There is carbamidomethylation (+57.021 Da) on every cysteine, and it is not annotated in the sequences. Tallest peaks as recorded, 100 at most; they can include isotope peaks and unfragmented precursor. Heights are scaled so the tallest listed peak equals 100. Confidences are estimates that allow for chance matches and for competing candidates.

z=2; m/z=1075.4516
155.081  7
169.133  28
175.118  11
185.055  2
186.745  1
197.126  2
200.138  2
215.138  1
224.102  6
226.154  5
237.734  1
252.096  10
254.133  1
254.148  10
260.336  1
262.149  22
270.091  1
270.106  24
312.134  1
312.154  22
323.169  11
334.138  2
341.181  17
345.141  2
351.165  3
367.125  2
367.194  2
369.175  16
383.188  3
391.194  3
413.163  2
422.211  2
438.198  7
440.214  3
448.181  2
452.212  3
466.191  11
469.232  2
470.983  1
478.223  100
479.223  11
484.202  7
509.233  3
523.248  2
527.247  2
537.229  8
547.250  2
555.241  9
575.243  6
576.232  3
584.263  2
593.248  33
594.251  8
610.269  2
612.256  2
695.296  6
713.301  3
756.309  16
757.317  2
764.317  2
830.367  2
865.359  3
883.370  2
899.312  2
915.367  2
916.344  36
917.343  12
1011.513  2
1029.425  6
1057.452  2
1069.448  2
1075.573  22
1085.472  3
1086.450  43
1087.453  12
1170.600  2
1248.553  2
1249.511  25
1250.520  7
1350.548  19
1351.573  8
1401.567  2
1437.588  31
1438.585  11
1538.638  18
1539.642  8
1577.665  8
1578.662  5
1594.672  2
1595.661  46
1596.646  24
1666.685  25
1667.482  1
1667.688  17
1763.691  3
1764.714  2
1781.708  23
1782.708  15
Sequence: DGPVDAGTSTYGICYN[Deamidated]SESR - 99%
Modifications: deamidation on N16 | Molecular formula: C88H132N24O37S | Theoretical neutral mass: 2148.8906 Da | Backbone bonds with an ion: 17 of 19 | Precursor neutral mass: 2148.889 Da
Assignments:
y4 478.223
y14 1595.661
y9 1086.450
y7 916.344
y5 593.248
y12 1437.588
int PV-CO 169.133
y10 1249.511
y15 1666.685
b3 270.106
y16 1781.708
y2 262.149
int PVD 312.154
y11 1350.548
y13 1538.638
y15+i 1667.688
a4 341.181
y6 756.309
b4 369.175
y16+i 1782.708
y9+i 1087.453
y7+i 917.343
b5-H2O 466.191
y12+i 1438.585
y1 175.118
y4+i 479.223
b3-H2O 252.096
int GPV 254.148
b6 555.241
y13+i 1539.642
y5+i 594.251
y14-H2O 1577.665
b6-H2O 537.229
y10+i 1250.520
b5 484.202
int GP 155.081
y8 1029.425
b8-H2O 695.296
y5-H2O 575.243
y14-H2O+i 1578.662
y5-NH3 576.232
y3 391.194
b4-H2O 351.165
int PVDAG 440.214
int PVDA 383.188
b8 713.301
y16-H2O 1763.691
int PV 197.126
int DAGT 345.141
y7-NH3 899.312
b7 612.256
b10-H2O 883.370
a6 527.247
y6+i 757.317
a7 584.263

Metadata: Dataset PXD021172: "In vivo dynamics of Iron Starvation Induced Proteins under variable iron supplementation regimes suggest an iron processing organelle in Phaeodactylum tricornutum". The specimen is from Phaeodactylum tricornutum. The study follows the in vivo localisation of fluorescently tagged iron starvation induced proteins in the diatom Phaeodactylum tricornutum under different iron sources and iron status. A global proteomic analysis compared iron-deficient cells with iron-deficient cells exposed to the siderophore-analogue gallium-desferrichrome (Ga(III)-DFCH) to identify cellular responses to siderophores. Conditions of this sample: material: cells. Proteolytic enzyme: trypsin. Data were collected on Q Exactive Plus.